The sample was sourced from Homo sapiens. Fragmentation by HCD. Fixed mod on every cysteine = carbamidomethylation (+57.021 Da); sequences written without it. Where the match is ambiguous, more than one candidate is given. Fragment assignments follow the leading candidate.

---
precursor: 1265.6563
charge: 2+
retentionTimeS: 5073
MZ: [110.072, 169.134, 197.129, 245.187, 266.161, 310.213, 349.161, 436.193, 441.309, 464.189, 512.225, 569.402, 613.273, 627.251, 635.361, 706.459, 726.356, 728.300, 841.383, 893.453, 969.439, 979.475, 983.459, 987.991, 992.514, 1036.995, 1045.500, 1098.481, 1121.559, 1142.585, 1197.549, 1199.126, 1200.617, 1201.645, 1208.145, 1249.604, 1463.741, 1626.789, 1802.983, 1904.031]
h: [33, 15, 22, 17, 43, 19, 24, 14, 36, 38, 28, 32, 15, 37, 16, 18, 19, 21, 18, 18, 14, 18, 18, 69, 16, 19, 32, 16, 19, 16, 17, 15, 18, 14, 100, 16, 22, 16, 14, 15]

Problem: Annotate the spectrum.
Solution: 245.187 [y2 +LL] | 441.309 [y4 +PV] | 569.402 [y5 +K] | 706.459 [y6 +H] | 1802.983 [y16] | 1904.031 [y17 +T] | 1208.145 [y22++] | 464.189 [b5] | 627.251 [b6 +Y] | 728.300 [b7 +T] | 841.383 [b8 +L] | 969.439 [b9 +Q] | 1098.481 [b10 +E] | 1197.549 [b11 +V] | 1045.500 [b19++] | 1199.126 [y22-H2O++] | 1036.995 [b19-NH3++] | 436.193 [a5] | 169.134 [PV-CO internal] | 197.129 [PV internal] | 266.161 [HK internal] | 310.213 [PVL internal] | 349.161 [PGGH internal] | 512.225 [PGGHY internal] | 613.273 [PGGHYT internal] | 110.072 [Imm-H]

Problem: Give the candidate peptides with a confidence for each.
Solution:
- DPGGHYTLQEVEEGLAQHKPVLL, 0.99

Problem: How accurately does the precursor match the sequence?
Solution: With a calculated m/z of 1265.6505, the error comes to +4.6 ppm.

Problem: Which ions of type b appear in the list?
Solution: b5, b6, b7, b8, b9, b10, b11 and b19.

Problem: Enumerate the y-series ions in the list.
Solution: y2, y4, y5, y6, y16, y17 and y22.

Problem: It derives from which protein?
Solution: Alanine--glyoxylate aminotransferase (AGXT, P21549), residues 129 to 151.